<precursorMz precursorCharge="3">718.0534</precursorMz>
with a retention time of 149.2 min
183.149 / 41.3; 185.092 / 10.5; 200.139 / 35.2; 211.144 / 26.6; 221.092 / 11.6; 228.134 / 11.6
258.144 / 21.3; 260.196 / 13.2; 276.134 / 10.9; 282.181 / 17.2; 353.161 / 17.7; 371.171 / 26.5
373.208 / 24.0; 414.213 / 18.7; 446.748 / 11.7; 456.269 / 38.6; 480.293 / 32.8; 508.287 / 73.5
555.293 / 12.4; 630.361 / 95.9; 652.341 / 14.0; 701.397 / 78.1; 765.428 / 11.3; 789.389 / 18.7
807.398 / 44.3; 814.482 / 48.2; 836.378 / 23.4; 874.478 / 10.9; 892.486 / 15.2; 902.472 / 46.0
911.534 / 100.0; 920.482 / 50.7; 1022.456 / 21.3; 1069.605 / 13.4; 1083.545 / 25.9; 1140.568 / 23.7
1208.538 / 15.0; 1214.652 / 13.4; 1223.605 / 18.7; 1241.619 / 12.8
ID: SAVLHPDSIYGTPLAPSWIK
Confidence in the match: almost certain, 99%
Molecular formula: C101H154N24O28
Theoretical neutral mass: 2151.1364 Da
Intensity explained: 82%
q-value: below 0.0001
Protein: non-specific serine/threonine protein kinase (CT1526, Q8KC98)
Protein's organism: Chlorobaculum tepidum
Peak annotations: 260.196 -> y_2, 630.361 -> y_5, 701.397 -> y_6, 814.482 -> y_7, 911.534 -> y_8, 456.269 -> y_8 2+, 1069.605 -> y_10, 258.144 -> b_3, 508.287 -> b_5, 807.398 -> b_8, 920.482 -> b_9, 1083.545 -> b_10, 1140.568 -> b_11, 1241.619 -> b_12, 1214.652 -> y_11-H2O, 789.389 -> b_8-H2O, 902.472 -> b_9-H2O, 1223.605 -> b_12-H2O, 480.293 -> a_5, 892.486 -> a_9, 183.149 -> internal-PL-CO, 185.092 -> internal-PS, 211.144 -> internal-PL, 221.092 -> internal-YG, 282.181 -> internal-PLA, 353.161 -> internal-PSW-H2O, 371.171 -> internal-PSW, 652.341 -> internal-PLAPSW

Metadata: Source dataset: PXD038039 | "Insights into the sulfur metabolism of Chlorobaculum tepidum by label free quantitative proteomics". Organism of origin: Chlorobaculum tepidum TLS. Conditions of this sample: material: whole cell lysate; time: 40 hours post incubation. The digestion used trypsin. Frag. method: HCD.